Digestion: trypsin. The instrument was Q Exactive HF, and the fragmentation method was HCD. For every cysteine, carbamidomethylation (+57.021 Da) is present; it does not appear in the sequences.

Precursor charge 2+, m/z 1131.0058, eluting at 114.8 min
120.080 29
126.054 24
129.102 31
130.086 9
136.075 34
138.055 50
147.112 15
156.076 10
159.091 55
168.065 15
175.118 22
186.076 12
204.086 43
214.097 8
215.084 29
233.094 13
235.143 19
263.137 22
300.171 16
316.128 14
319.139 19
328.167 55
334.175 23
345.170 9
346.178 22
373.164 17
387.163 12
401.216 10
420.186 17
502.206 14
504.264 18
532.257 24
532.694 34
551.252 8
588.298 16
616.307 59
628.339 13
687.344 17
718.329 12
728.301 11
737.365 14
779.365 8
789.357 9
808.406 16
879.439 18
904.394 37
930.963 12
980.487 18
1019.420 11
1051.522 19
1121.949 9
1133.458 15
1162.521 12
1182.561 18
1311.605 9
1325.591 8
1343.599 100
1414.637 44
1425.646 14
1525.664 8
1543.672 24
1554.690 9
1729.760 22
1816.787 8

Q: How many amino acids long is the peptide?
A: 19 residues long.

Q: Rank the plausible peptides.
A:
#1 MTLWWEAPLNDGCAPVTHY | very high

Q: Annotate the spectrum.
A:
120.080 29 none
126.054 24 none
129.102 31 none
130.086 9 none
136.075 34 immonium Y
138.055 50 none
147.112 15 none
156.076 10 none
159.091 55 immonium W
168.065 15 none
175.118 22 none
186.076 12 none
204.086 43 none
214.097 8 none
215.084 29 b2-H2O
233.094 13 b2
235.143 19 none
263.137 22 none
300.171 16 internal-LW
316.128 14 internal-WE
319.139 19 y2
328.167 55 b3-H2O
334.175 23 none
345.170 9 internal-WW-CO
346.178 22 b3
373.164 17 internal-WW
387.163 12 internal-WEA
401.216 10 internal-TLW
420.186 17 y3
502.206 14 internal-WWE
504.264 18 a4
532.257 24 b4
532.694 34 none
551.252 8 none
588.298 16 none
616.307 59 y5
628.339 13 none
687.344 17 y6
718.329 12 b5
728.301 11 none
737.365 14 none
779.365 8 none
789.357 9 none
808.406 16 none
879.439 18 none
904.394 37 y8
930.963 12 none
980.487 18 none
1019.420 11 y9
1051.522 19 none
1121.949 9 none
1133.458 15 y10
1162.521 12 none
1182.561 18 none
1311.605 9 none
1325.591 8 y12-H2O
1343.599 100 y12
1414.637 44 b12
1425.646 14 none
1525.664 8 y14-H2O
1543.672 24 y14
1554.690 9 none
1729.760 22 y15
1816.787 8 none

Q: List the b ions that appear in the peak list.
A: b2, b3, b4, b5 and b12.

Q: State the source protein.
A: Titin (Ttn, A2ASS6), residues 29858 to 29876.

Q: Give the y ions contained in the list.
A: y2, y3, y5, y6, y8, y9, y10, y12, y14 and y15.